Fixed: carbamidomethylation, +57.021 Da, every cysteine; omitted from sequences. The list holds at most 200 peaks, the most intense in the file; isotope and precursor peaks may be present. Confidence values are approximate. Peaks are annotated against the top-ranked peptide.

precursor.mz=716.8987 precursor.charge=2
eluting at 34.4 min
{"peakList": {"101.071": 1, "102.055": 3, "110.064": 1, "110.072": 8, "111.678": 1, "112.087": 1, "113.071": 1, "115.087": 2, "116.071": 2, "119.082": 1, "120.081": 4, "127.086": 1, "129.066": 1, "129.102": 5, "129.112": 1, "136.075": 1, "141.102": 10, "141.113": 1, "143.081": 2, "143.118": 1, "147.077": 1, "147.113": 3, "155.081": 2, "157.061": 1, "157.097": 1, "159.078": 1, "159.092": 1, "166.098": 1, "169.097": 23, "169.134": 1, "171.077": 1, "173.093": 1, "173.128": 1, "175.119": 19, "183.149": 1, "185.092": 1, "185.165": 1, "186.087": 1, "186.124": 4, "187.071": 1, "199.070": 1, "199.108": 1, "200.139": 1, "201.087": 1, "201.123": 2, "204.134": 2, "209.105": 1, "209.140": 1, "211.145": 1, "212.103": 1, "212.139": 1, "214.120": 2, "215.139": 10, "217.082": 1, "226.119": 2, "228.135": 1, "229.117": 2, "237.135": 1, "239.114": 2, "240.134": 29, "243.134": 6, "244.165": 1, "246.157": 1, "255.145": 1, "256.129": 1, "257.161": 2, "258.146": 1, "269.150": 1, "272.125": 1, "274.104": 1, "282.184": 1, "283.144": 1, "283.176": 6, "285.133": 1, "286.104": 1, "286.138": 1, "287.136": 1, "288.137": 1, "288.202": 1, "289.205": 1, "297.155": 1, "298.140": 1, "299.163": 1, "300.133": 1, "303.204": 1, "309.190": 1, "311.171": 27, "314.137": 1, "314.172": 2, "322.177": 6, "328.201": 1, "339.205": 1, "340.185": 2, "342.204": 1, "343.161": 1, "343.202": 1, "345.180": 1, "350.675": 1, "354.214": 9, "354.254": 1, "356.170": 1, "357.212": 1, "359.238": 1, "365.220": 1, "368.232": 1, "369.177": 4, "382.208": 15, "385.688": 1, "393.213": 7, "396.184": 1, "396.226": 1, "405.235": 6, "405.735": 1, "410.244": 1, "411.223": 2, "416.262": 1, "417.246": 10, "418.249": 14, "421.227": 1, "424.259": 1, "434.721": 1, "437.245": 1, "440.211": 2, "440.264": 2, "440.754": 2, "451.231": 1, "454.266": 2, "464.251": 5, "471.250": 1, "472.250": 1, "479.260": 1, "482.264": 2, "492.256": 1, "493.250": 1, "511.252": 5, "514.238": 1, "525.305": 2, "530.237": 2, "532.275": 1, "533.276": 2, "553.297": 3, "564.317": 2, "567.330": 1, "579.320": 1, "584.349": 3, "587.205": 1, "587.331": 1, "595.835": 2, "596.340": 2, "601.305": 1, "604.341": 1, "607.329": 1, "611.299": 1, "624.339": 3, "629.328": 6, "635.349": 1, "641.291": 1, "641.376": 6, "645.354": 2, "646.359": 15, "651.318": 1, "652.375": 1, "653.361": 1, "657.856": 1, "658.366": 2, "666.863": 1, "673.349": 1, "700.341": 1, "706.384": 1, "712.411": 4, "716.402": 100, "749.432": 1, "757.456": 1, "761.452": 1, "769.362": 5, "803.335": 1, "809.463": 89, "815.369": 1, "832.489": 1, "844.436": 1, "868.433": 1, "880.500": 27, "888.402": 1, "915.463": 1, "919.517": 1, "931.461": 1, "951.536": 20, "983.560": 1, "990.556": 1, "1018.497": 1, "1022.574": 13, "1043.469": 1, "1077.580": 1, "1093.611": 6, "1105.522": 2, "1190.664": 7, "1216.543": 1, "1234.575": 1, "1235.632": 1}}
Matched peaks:
101.071 → int(AG-CO)
102.055 → a1
112.087 → immonium R-NH3
115.087 → int(AA-CO)
127.086 → int(GP-CO)
129.066 → int(AG)
129.112 → immonium R
141.102 → int(PA-CO)
143.081 → int(AA)
155.081 → int(GP)
169.097 → int(PA)
175.119 → y1
183.149 → int(LP-CO)
211.145 → int(LP)
214.120 → int(AAA)
215.139 → a2
226.119 → int(PAG)
240.134 → int(PAA)
243.134 → b2
246.157 → y2
282.184 → int(LPA)
297.155 → int(APAG)
311.171 → int(PAAA)
322.177 → b3-H2O
339.205 → int(PAGL)
340.185 → b3
359.238 → y3
382.208 → int(PAAAA)
393.213 → b4-H2O
405.235 → y9^2
405.735 → y9^2 isotope
411.223 → b4
416.262 → y4
440.754 → y10^2
451.231 → int(PAGPAG)
454.266 → a5
464.251 → b5-H2O
479.260 → int(PAAAAP)
482.264 → b5
525.305 → a6
553.297 → b6
567.330 → y6-NH3
584.349 → y6
595.835 → y14^2
596.340 → a7
624.339 → b7
641.376 → y7
652.375 → y15^2
712.411 → y8
809.463 → y9
880.500 → y10
951.536 → y11
1022.574 → y12
1093.611 → y13
1190.664 → y14
Ranked matches: {"ELPAAAAPAGPAGLAR": "confident, 99%"}
Formula: C63H105N19O19; Mass error: -0.4 ppm; Intensity explained: 56%; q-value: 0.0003; Precursor neutral mass: 1431.783 Da; Residues whose order the peaks leave open: P11-A12

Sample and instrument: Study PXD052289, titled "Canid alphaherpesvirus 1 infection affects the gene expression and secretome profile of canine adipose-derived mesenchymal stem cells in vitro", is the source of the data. Derived from Canis lupus familiaris. Recorded for this sample: material: secretome (conditioned medium) of adipose-derived mesenchymal stem cells; medium: DMEM low glucose. Proteolysis: trypsin. Instrument | Q Exactive Plus.